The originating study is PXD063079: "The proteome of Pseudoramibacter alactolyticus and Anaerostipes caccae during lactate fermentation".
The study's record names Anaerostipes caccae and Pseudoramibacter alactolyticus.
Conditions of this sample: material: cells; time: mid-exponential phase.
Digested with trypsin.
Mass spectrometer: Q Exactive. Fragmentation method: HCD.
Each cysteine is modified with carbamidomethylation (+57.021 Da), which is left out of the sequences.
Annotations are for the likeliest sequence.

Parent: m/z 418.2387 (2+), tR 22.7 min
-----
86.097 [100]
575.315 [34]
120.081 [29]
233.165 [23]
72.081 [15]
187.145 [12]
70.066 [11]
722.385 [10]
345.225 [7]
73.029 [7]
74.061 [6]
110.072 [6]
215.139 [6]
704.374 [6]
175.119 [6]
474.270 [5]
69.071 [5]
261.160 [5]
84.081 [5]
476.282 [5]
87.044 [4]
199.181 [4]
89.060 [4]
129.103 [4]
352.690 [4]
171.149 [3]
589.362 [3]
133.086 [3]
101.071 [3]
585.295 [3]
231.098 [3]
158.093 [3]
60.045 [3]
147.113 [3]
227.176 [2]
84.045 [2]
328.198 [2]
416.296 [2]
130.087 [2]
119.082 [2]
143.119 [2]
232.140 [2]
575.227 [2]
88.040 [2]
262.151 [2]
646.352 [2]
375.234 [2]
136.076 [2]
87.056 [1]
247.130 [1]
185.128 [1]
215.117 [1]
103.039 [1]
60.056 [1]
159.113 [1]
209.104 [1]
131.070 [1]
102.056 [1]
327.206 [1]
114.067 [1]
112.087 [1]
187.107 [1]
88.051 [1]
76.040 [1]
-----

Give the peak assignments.
175.119	y(1)
232.140	y(2)
345.225	y(3)
474.270	y(4)
575.315	y(5)
722.385	y(6)
261.160	b(2)
158.093	y(1)-NH3
328.198	y(3)-NH3
704.374	y(6)-H2O
352.690	y(6)-H2O++
233.165	a(2)
231.098	int(TE)
74.061	immonium T
84.045	immonium E-H2O
86.097	immonium L/I
102.056	immonium E
112.087	immonium R-NH3
120.081	immonium F

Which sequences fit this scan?
1) IFTELGR, 99%

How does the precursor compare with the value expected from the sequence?
The error is +3.5 ppm relative to the theoretical m/z of 418.2373.

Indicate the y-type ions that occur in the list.
y1, y2, y3, y4, y5 and y6.

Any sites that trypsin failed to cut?
None were missed.